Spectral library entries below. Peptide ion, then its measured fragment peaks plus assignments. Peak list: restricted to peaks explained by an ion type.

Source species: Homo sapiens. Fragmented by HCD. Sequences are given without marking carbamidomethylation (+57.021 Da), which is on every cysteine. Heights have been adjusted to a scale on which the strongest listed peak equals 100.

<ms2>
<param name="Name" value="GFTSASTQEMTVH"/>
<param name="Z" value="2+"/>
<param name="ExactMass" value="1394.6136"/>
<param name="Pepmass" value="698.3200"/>
<mz>110.07 120.08 156.08 159.08 171.08 177.10 189.09 205.10 255.15 288.14 306.15 356.19 375.17 446.20 487.23 616.28 727.32 744.33 845.39 932.42 1003.46 1090.48 1191.55</mz>
<intensity>21 47 91 7 33 76 7 55 21 12 36 29 38 26 31 29 24 23 35 100 59 42 12</intensity>
<label>"imm. H" "imm. F" "y1" "internal SA" "internal TS-H2O" "a2" "internal TS" "b2" "y2" "b3-H2O" "b3" "y3" "b4-H2O" "b5-H2O" "y4" "y5" "y6-NH3" "y6" "y7" "y8" "y9" "y10" "y11"</label>
</ms2>
Reliability: 0.99

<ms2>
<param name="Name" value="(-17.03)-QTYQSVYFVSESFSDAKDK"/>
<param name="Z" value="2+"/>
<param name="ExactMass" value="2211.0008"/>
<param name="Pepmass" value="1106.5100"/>
<mz>136.08 262.14 292.13 393.18 461.27 504.21 573.23 591.24 672.30 690.31 854.91 897.43 1026.46 1113.50 1212.58 1359.64 1522.70</mz>
<intensity>22 11 21 13 13 77 100 37 71 20 12 18 18 82 53 58 90</intensity>
<label>"imm. Y" "y2" "internal YQ" "internal TYQ" "y4" "b4" "b5-H2O" "b5" "b6-H2O" "b6" "y15²⁺" "y8" "y9" "y10" "y11" "y12" "y13"</label>
</ms2>
Reliability: 0.99

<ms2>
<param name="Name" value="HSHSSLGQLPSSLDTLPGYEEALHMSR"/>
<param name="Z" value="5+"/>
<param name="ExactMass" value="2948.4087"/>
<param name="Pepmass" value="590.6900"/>
<mz>127.09 136.08 155.08 173.13 175.12 201.12 217.08 325.16 393.19 417.69 430.54 447.19 474.24 500.24 530.25 568.27 596.78 600.79 601.29 643.33 645.30 647.27 666.34 696.35 701.85 714.37 723.85 765.87 774.37 809.88 834.38 843.41 929.46 947.46 972.46 1192.55 1193.55 1289.59</mz>
<intensity>3 10 5 4 3 4 3 3 9 27 38 8 21 13 13 3 10 9 12 5 100 4 3 4 4 17 10 12 8 3 13 14 3 29 8 4 4 4</intensity>
<label>"internal PG-CO" "imm. Y" "internal PG" "internal SL-CO" "y1" "internal SL" "internal DT" "b6²⁺" "y3" "b8²⁺" "y11³⁺" "internal PGYE" "b9²⁺" "internal PSSLD" "y4" "y9²⁺" "y10²⁺" "b12-H2O²⁺" "b12-NH3²⁺" "y5" "y11²⁺" "internal PGYEEA" "b13²⁺" "y6-H2O" "y12²⁺" "y6" "b14²⁺" "b15-NH3²⁺" "b15²⁺" "y14²⁺" "b8" "y7" "b9-H2O" "b9" "y8" "y10" "y10+i" "y11"</label>
</ms2>
Reliability: 0.99